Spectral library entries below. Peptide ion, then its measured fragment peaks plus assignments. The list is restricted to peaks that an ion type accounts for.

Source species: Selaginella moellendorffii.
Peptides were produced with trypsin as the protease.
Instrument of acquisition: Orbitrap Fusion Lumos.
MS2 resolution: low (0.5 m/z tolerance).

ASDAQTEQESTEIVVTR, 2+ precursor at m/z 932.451
375.36:20 y3
474.43:34 y4
587.62:17 y5
685.49:21 b7-H2O
716.76:26 y6
817.77:19 y7
831.39:20 b8
904.69:100 y8
923.60:23 parent-H2O++
1033.81:47 y9
1161.88:89 y10
1162.88:45 y10 M+1
1259.85:21 b12-H2O
1290.94:66 y11
1372.82:21 b13-H2O
1390.96:22 b13
1392.01:76 y12
1393.05:41 y12 M+1
1471.93:18 b14-H2O
1490.05:49 b14
1490.97:21 b14 M+1
1589.00:38 b15
Reliability: very high

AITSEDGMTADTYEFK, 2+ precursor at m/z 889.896
586.47:18 y4
687.60:21 y5
787.53:18 b8-H2O
798.18:86 y14++
802.59:36 y6
805.51:18 b8
845.57:22 y15-H2O++
873.63:64 y7
874.54:17 y7 M+1
959.66:19 b10-H2O
974.70:100 y8
975.66:31 y8 M+1
1092.68:17 b11
1105.72:16 y9
1162.79:71 y10
1163.84:28 y10 M+1
1277.83:60 y11
1278.74:26 y11 M+1
1493.98:16 y13
Reliability: very high